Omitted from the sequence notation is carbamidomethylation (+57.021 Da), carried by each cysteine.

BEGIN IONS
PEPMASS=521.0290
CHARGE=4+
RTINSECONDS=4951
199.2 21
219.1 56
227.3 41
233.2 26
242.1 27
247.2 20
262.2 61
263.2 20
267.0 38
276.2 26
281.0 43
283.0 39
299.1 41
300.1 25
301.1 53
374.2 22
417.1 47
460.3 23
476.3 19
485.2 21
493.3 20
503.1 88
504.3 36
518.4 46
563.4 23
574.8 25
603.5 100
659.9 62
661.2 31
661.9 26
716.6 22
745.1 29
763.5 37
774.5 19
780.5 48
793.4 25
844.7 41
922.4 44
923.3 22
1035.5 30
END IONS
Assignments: y2 (262.2), y6 (793.4), y7 (922.4), y8 (1035.5), y8^2 (518.4), y9^2 (574.8), y10^2 (603.5), y11^2 (659.9), y12^2 (716.6), y13^2 (745.1), y14^2 (780.5), y15^2 (844.7), b2 (247.2), b7 (763.5), a2 (219.1), y7 13C (923.3)
Best candidate: VFFKAGLLGLLEEMRDDK [highly likely, 90%]
Formula: C95H153N23O27S | Theoretical neutral mass: 2080.1027 Da | Precursor mass error: -7.6 ppm | Matched intensity: 46% | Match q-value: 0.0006 | Protein match: Myosin-2 (MYH2, Q9UKX2) | Position in protein: 769-786 | Order taken from the database: V1-F2, E13-D16, D17-K18

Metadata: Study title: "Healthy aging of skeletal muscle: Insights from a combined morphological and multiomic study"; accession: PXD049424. The sample originates from Homo sapiens. For digestion, trypsin was used. Peptides were fragmented with HCD and the spectra were recorded on Orbitrap Fusion Lumos. Fragment masses are of low resolution, good to about 0.5 m/z.